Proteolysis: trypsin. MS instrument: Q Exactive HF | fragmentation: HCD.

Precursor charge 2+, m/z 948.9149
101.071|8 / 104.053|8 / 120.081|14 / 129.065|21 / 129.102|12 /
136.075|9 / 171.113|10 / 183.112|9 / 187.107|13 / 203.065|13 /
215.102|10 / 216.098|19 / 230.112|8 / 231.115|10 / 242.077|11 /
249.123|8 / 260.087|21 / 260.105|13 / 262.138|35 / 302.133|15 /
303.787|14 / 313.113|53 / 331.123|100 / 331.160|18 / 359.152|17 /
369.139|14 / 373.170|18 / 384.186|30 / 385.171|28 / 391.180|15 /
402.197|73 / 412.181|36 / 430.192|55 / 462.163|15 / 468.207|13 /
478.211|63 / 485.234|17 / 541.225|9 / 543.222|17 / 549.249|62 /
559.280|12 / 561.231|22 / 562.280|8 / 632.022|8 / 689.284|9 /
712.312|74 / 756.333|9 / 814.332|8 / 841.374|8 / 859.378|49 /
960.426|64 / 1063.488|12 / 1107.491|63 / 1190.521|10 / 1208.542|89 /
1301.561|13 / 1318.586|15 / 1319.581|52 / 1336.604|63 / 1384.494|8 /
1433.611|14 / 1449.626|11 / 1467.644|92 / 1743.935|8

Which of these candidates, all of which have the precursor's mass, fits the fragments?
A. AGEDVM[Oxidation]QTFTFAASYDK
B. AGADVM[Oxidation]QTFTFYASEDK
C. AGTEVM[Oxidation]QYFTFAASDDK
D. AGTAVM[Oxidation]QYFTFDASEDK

B
Number of matched b and y ions: 2 for A, 13 for B, 4 for C and 6 for D.

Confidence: good
Identified fragments: 262.138: y2, 391.180: y3, 478.211: y4, 549.249: y5, 712.312: y6, 859.378: y7, 960.426: y8, 1107.491: y9, 1208.542: y10, 1336.604: y11, 129.065: b2, 561.231: b6, 689.284: b7, 129.102: y1-18, 373.170: y3-18, 841.374: y7-18, 1190.521: y10-18, 1318.586: y11-18, 1319.581: y11-17, 543.222: b6-18, 101.071: a2, 187.107: int. DV-28, 215.102: int. DV, 230.112: int. QT, 249.123: int. TF, 104.053: M immonium, 120.081: F immonium, 136.075: Y immonium